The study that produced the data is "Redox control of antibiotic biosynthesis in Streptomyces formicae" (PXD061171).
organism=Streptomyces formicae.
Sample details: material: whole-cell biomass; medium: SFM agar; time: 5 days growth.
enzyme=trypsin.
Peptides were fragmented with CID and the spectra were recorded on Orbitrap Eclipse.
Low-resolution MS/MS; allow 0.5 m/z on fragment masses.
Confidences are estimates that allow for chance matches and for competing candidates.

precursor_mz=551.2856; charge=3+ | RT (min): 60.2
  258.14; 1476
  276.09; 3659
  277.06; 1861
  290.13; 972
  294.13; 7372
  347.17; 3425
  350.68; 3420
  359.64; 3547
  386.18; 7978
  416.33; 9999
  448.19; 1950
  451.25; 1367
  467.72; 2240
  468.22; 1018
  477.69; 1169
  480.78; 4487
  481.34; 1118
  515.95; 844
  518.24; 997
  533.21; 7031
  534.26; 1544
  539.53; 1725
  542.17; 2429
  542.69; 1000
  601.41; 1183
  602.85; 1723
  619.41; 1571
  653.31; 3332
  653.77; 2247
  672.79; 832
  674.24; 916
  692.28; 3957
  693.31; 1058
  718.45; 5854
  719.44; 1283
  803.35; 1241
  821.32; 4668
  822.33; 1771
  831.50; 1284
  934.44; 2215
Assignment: [+304.2071]-AAATVIEDETGDR
Match confidence: secure
PTMs: a TMTpro tag on the N-terminus | Elemental formula: C62[13C]7H115N17[15N]2O27 | Calculated monoisotopic mass: 1650.8385 Da | Error: -2.2 ppm | Intensity explained: 52% | Backbone bonds with an ion: 8 of 12 | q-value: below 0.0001 | Precursor neutral mass: 1650.835 Da
Fragment ions:
  258.14; 1476 unknown
  276.09; 3659 unknown
  277.06; 1861 unknown
  290.13; 972 y2
  294.13; 7372 unknown
  347.17; 3425 y3
  350.68; 3420 unknown
  359.64; 3547 unknown
  386.18; 7978 unknown
  416.33; 9999 b6^2+
  448.19; 1950 y4
  451.25; 1367 unknown
  467.72; 2240 y8^2+
  468.22; 1018 unknown
  477.69; 1169 unknown
  480.78; 4487 b7^2+
  481.34; 1118 unknown
  515.95; 844 unknown
  518.24; 997 b3
  533.21; 7031 unknown
  534.26; 1544 unknown
  539.53; 1725 unknown
  542.17; 2429 unknown
  542.69; 1000 unknown
  601.41; 1183 b4-H2O
  602.85; 1723 b9^2+
  619.41; 1571 b4
  653.31; 3332 b10^2+
  653.77; 2247 unknown
  672.79; 832 unknown
  674.24; 916 y6-H2O
  692.28; 3957 y6
  693.31; 1058 y6 isotope
  718.45; 5854 b5
  719.44; 1283 b5 isotope
  803.35; 1241 y7-H2O
  821.32; 4668 y7
  822.33; 1771 y7 isotope
  831.50; 1284 b6
  934.44; 2215 y8